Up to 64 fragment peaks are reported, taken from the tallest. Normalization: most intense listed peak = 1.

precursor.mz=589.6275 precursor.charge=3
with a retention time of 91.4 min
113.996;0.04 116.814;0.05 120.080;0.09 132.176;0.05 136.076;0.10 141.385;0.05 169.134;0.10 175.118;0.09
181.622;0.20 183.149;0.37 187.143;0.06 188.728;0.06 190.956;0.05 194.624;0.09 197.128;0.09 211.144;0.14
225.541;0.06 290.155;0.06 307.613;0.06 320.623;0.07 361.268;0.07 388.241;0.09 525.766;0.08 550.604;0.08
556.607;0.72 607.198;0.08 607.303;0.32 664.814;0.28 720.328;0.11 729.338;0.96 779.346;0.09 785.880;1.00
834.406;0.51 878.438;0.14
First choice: VPLEDYLFEASDGRR 0.99
Modifications: none; Molecular formula: C78H119N21O26; Calculated mass: 1765.8635 Da; Precursor mass error: -1.6 ppm; Share of listed intensity explained: 80%; Measured neutral mass: 1765.861 Da; Stretches of unproven order: L7-D12, G13-R14
What each peak is: 175.118: y1 | 388.241: y3 | 194.624: y3++ | 525.766: y9++ | 607.303: y10++ | 664.814: y11++ | 729.338: y12++ | 785.880: y13++ | 834.406: y14++ | 556.607: y14+++ | 197.128: b2 | 720.328: y12-H2O++ | 169.134: a2 | 183.149: internal-PL-CO | 211.144: internal-PL | 120.080: F immonium | 136.076: Y immonium

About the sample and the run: Organism of origin: Arabidopsis thaliana. Recorded for this sample: genotype: DCS1 overexpression (YFP tag); treatment: immunoprecipitation bait DCS1 (YFP tag). Protease used: trypsin. Fragmentation by HCD; spectra measured on Orbitrap Fusion.